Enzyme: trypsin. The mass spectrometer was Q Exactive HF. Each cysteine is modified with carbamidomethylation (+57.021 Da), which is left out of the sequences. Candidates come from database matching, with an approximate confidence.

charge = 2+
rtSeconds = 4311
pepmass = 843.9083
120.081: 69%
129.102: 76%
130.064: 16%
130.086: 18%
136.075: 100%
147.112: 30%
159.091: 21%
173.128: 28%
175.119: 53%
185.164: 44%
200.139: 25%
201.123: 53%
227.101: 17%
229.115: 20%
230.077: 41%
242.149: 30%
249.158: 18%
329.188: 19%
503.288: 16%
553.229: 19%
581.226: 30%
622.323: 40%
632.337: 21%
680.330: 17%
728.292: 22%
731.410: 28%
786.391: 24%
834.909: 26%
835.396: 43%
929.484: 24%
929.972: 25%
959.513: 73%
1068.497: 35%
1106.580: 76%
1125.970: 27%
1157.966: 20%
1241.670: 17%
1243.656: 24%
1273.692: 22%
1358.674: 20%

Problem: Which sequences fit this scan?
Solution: DNVDHFDIVENLTR
Probability correct: 99%
Alternatives: none

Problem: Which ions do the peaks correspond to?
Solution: 175.119 y_1 +R, 503.288 y_4 +NLT, 632.337 y_5 +E, 731.410 y_6 +V, 959.513 y_8 +DI, 1106.580 y_9 +F, 1243.656 y_10 +H, 622.323 y_10 2+, 1358.674 y_11 +D, 786.391 y_13 2+ +NV, 230.077 b_2 +DN, 581.226 b_5 +VDH, 728.292 b_6 +F, 834.909 precursor-H2O 2+, 835.396 precursor-NH3 2+, 201.123 internal-DI-CO, 229.115 internal-DI, 120.081 imm(F)

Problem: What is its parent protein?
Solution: Alpha/beta hydrolase fold-3 domain-containing protein (A0A7M7GFA3), residues 271 to 284.